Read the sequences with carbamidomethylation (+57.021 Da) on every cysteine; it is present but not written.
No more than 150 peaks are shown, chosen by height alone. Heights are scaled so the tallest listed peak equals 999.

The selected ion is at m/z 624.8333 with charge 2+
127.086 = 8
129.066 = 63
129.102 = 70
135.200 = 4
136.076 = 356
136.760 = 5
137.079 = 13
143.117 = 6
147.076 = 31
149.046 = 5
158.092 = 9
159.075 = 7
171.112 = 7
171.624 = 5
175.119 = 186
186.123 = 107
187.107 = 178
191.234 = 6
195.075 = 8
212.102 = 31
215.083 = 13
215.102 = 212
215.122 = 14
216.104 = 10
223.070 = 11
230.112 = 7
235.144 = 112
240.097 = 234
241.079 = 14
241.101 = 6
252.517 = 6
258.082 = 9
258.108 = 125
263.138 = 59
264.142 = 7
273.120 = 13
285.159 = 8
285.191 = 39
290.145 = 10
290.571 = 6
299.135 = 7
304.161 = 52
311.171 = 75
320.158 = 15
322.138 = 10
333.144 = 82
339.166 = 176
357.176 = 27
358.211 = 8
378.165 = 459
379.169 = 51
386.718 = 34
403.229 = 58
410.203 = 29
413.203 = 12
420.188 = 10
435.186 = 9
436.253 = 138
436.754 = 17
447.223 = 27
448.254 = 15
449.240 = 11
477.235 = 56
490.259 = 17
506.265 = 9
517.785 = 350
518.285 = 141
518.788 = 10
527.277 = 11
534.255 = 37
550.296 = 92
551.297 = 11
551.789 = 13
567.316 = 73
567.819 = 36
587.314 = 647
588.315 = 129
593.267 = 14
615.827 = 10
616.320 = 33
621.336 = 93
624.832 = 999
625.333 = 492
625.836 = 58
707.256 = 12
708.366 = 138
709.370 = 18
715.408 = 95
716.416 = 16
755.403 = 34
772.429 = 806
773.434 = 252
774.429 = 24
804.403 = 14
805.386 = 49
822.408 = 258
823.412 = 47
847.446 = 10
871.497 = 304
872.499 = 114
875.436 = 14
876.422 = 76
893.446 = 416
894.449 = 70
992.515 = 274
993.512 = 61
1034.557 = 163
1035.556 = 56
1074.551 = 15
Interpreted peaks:
m/z 175.119: y1 +R
m/z 290.145: y2 +D
m/z 403.229: y3 +L
m/z 490.259: y4 +S
m/z 587.314: y5 +P
m/z 715.408: y6 +K
m/z 358.211: y6^2
m/z 772.429: y7 +G
m/z 386.718: y7^2
m/z 871.497: y8 +V
m/z 436.253: y8^2
m/z 1034.557: y9 +Y
m/z 517.785: y9^2
m/z 567.316: y10^2 +V
m/z 215.102: b2 +DV
m/z 378.165: b3 +Y
m/z 477.235: b4 +V
m/z 534.255: b5 +G
m/z 1074.551: b10
m/z 158.092: y1-NH3
m/z 273.120: y2-NH3
m/z 285.159: y5-H2O^2
m/z 755.403: y7-NH3
m/z 187.107: a2
m/z 449.240: a4
m/z 615.827: precursor-H2O^2
m/z 616.320: precursor-NH3^2
m/z 624.832: precursor^2
m/z 186.123: GK internal
m/z 235.144: VY-CO internal
m/z 263.138: VY internal
m/z 285.191: VGK internal
m/z 320.158: YVG internal
m/z 413.203: PSLD internal
m/z 448.254: YVGK internal
m/z 136.076: imm. Y
m/z 137.079: imm. Y isotope
m/z 216.104: b2 isotope
m/z 264.142: VY internal isotope
m/z 379.169: b3 isotope
m/z 436.754: y8^2 isotope
m/z 518.285: y9^2 isotope
m/z 518.788: y9^2 2nd isotope
m/z 567.819: y10^2 isotope
m/z 588.315: y5 isotope
m/z 625.333: precursor^2 isotope
m/z 625.836: precursor^2 2nd isotope
m/z 716.416: y6 isotope
m/z 773.434: y7 isotope
m/z 872.499: y8 isotope
m/z 1035.556: y9 isotope
Call: DVYVGKPSLDR
Confidence: 0.99
Backbone bonds with an ion: 10 of 10
Organism: Homo sapiens
Measured neutral mass: 1247.652 Da
Residues the ladder does not order: none

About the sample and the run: In terms of species, the sample is from Homo sapiens. Cleaved with trypsin. The spectra were recorded with HCD fragmentation.